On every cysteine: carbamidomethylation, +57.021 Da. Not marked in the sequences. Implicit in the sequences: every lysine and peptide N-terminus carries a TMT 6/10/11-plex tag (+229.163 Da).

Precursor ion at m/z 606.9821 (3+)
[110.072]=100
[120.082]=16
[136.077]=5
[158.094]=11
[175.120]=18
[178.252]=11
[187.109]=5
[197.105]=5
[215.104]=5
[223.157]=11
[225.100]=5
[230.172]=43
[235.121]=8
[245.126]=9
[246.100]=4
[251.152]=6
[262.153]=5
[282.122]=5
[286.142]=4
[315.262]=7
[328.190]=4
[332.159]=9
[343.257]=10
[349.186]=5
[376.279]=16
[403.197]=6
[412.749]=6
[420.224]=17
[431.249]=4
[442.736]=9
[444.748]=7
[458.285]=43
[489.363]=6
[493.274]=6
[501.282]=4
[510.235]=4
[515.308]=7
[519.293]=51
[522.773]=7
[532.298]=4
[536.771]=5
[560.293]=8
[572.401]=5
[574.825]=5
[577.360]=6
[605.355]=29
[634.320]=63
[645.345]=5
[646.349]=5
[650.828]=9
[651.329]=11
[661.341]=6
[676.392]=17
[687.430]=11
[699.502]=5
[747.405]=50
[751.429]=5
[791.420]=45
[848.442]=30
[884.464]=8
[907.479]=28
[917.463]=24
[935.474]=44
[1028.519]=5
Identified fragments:
175.120 → y1 +R
262.153 → y2 +S
349.186 → y3 +S
420.224 → y4 +A
519.293 → y5 +V
634.320 → y6 +D
747.405 → y7 +L
884.464 → y8 +H
442.736 → y8^2+
1028.519 → y10 +GS
343.257 → b1 +L
458.285 → b2 +D
605.355 → b3 +F
676.392 → b4 +A
791.420 → b5 +D
848.442 → b6 +G
935.474 → b7 +S
536.771 → b8^2+ +H
650.828 → b10^2+ +LD
158.094 → y1-NH3
245.126 → y2-NH3
332.159 → y3-NH3
403.197 → y4-NH3
501.282 → y5-H2O
917.463 → b7-H2O
315.262 → a1
577.360 → a3
907.479 → a7
187.109 → internal DV-CO
197.105 → internal SH-CO
215.104 → internal DV
223.157 → internal HL-CO
225.100 → internal SH
251.152 → internal HL
282.122 → internal GSH
286.142 → internal DVA
328.190 → internal LDV
110.072 → immonium H
120.082 → immonium F
230.172 → cleaved tag
651.329 → b10^2+ iso1
Proposed peptide: LDFADGSHLDVASSR (99%)
Theoretical neutral mass: 1817.9111 Da; Precursor mass error: +7.4 ppm; Backbone bonds with an ion: 14 of 14; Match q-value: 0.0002; From protein: Polynucleotide adenylyltransferase region (Dhaf_3428, B8FPL4); Position in protein: 528-542; Protein's organism: Desulfitobacterium hafniense; Measured neutral mass: 1817.924 Da; Order not shown by the fragments: none

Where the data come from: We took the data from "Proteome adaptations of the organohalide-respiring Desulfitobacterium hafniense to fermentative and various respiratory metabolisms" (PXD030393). The analysed material came from Desulfitobacterium hafniense DCB-2. The protease here was trypsin. Recorded with HCD fragmentation (instrument: Orbitrap Fusion Lumos).